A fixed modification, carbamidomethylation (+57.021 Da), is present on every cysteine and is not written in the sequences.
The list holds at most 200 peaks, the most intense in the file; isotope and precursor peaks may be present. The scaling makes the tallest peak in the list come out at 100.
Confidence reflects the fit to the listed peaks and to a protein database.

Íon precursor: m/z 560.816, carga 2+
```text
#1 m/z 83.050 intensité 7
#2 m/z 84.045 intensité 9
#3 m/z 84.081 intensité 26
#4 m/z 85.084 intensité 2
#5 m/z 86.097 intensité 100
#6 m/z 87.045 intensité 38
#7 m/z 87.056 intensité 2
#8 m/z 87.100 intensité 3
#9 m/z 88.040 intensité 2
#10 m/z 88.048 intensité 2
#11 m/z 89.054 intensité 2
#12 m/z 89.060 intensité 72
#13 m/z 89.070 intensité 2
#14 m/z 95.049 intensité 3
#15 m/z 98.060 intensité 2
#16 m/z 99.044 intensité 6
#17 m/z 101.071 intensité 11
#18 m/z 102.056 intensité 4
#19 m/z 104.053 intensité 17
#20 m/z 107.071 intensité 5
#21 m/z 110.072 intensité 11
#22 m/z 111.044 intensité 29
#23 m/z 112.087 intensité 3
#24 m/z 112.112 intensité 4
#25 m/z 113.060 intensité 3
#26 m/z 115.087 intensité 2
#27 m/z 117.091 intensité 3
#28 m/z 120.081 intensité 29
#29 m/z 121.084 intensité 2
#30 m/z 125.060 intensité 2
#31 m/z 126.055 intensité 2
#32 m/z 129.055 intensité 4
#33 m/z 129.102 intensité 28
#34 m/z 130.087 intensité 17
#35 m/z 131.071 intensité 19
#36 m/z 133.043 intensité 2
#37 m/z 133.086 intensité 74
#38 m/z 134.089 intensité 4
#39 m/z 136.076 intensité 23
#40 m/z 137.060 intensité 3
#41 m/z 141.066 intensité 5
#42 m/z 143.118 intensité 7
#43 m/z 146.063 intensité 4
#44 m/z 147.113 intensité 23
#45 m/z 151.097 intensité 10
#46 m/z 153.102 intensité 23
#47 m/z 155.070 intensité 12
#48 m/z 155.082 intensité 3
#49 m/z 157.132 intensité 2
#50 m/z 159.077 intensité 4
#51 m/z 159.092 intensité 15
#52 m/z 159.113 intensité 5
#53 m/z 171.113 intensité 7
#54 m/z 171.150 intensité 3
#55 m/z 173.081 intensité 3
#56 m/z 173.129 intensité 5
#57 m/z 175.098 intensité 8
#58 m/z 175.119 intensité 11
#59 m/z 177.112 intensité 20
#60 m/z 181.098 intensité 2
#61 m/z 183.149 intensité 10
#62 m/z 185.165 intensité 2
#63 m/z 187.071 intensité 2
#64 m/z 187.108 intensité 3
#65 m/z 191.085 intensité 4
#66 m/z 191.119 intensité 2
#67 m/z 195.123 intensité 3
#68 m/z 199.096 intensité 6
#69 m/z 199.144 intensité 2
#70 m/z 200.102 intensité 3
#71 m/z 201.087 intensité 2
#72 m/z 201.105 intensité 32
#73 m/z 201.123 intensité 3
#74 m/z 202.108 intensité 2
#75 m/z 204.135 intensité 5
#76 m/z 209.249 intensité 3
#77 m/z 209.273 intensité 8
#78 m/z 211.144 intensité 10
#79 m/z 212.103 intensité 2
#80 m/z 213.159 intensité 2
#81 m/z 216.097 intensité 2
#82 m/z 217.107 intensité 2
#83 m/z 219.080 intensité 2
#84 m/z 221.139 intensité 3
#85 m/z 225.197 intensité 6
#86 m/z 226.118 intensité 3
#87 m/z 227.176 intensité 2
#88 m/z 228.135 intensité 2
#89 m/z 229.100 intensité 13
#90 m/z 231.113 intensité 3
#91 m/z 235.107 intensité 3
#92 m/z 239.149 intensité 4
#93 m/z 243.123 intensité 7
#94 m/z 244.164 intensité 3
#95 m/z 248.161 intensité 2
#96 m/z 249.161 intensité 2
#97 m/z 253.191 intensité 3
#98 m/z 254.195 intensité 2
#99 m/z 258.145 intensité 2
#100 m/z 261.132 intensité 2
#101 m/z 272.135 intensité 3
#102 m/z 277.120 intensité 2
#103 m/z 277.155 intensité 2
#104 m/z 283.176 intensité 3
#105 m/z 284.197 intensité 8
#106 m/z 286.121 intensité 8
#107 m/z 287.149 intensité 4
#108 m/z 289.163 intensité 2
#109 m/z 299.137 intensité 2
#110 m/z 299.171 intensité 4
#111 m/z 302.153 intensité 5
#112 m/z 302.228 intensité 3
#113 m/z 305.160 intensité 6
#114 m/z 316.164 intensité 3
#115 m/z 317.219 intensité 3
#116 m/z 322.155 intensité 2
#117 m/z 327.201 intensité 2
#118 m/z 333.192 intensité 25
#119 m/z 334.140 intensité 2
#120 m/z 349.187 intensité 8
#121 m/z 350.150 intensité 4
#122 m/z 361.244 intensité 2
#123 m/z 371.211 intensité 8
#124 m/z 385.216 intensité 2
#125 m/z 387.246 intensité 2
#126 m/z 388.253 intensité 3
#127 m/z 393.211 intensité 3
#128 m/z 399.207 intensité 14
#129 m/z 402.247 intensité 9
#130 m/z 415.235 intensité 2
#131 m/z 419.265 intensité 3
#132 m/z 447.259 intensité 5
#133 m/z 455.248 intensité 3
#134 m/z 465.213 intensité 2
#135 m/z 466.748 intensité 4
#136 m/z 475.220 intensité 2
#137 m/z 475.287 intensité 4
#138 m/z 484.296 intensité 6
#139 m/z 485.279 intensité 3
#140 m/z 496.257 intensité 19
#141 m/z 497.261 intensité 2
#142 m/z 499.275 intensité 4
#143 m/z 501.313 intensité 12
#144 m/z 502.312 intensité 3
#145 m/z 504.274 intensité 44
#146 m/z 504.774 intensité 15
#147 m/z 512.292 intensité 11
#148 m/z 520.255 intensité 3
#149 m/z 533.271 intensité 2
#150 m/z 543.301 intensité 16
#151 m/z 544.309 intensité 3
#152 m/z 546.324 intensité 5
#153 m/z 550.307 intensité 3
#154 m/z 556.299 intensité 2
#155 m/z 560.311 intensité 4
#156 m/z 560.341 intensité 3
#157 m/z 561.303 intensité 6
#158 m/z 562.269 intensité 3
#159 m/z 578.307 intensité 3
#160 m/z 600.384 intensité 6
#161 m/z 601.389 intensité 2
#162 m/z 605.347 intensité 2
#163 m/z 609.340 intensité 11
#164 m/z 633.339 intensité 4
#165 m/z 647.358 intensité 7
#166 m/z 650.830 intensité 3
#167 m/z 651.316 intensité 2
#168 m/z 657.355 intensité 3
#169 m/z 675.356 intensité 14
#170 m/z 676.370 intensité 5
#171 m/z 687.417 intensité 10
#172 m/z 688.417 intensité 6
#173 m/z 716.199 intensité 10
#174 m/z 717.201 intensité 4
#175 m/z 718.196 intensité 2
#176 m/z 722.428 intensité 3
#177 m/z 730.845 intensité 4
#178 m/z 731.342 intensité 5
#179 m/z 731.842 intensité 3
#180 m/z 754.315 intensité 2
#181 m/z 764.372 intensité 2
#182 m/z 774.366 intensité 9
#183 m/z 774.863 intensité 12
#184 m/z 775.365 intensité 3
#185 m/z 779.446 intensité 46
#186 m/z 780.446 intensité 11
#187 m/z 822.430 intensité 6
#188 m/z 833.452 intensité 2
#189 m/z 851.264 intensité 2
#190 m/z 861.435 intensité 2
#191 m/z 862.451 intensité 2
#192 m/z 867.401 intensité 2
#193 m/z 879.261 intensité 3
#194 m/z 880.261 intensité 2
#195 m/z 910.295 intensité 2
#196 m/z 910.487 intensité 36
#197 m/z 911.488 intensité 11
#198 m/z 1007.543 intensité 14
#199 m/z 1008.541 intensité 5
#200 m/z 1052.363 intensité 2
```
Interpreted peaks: 147.11 -> y1, 333.19 -> y2, 496.26 -> y3, 609.34 -> y4, 722.43 -> y5, 779.45 -> y6, 910.49 -> y7, 1007.54 -> y8, 504.27 -> y8++, 211.14 -> b2, 399.21 -> b4, 512.29 -> b5, 129.10 -> y1-H2O, 130.09 -> y1-NH3, 316.16 -> y2-NH3, 183.15 -> a2, 371.21 -> a4, 484.30 -> a5, 284.20 -> internal GLL, 286.12 -> internal PMG, 302.15 -> internal MGL, 447.26 -> internal GLLY, 675.36 -> internal PMGLLY, 84.08 -> imm(K-NH3), 86.10 -> imm(L/I), 104.05 -> imm(M), 136.08 -> imm(Y), 159.09 -> imm(W), 85.08 -> imm(K-NH3) isotope, 87.10 -> imm(L/I) isotope, 497.26 -> y3 isotope, 504.77 -> y8++ isotope, 780.45 -> y6 isotope, 911.49 -> y7 isotope, 1008.54 -> y8 isotope
ID: IPMGLLYWK
ID confidence: very strong, 99%
Modifications: none | Formula: C56H85N11O11S | Monoisotopic mass: 1119.6151 Da | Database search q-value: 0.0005 | Peptide ends: one end was not made by the enzyme | Stretches of unproven order: none

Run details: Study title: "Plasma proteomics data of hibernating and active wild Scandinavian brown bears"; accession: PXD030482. The biological material was derived from Ursus arctos arctos. EDTA plasma denatured with deoxycholate, reduced, alkylated, 50K MWCO filtration, permeate trypsin digested, StageTip desalted; nanoLC (C18, 60 min gradient) Q Exactive HF, data-dependent top-20 HCD, positive mode. The peptides come from proteins digested with trypsin. Precursors were fragmented using HCD; instrument: Q Exactive HF.